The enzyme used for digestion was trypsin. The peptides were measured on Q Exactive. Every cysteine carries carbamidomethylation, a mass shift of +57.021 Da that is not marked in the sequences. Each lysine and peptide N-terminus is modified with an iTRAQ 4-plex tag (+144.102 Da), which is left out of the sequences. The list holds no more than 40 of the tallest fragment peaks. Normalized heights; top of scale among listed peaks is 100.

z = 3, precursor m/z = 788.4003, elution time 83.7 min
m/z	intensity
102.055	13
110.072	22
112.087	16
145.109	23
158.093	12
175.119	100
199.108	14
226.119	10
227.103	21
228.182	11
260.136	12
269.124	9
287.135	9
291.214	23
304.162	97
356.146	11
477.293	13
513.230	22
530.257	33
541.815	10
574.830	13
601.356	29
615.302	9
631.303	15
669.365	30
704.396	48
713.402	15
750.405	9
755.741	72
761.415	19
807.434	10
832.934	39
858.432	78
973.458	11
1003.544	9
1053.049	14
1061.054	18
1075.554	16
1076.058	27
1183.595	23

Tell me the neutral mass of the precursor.
2362.179 Da, obtained as 3 × (m/z − 1.00728).

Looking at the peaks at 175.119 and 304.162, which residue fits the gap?
The two peaks differ by 129.043; this matches glutamate (E), residue mass 129.043.

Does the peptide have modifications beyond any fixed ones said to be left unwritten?
Affirmative: phosphorylation on S3.

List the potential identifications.
DKS(+79.97)PVREPIDNLTPEER [99%]

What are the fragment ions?
102.055 -> imm E, 112.087 -> imm R-17, 145.109 -> tag ion, 158.093 -> y1-17, 175.119 -> y1, 199.108 -> internal TP, 227.103 -> internal EP, 260.136 -> b1, 287.135 -> y2-17, 304.162 -> y2, 356.146 -> internal PEE, 477.293 -> b6-98(2+), 513.230 -> y4-17, 530.257 -> y4, 541.815 -> b7-98(2+), 601.356 -> b3-98, 631.303 -> y5, 704.396 -> b10-98(2+), 755.741 -> precursor-98(3+), 761.415 -> b11-98(2+), 832.934 -> y14(2+), 858.432 -> y7, 973.458 -> y8, 1003.544 -> y16-98(2+), 1183.595 -> y10

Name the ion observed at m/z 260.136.
mz=260.136; ion=b1; description=the first residue (D), charge 1+

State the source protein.
RNA-binding protein 39 (Rbm39, Q8VH51), residues 134 to 150.

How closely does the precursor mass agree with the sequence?
The calculated m/z is 788.3997, so the error is +0.7 ppm.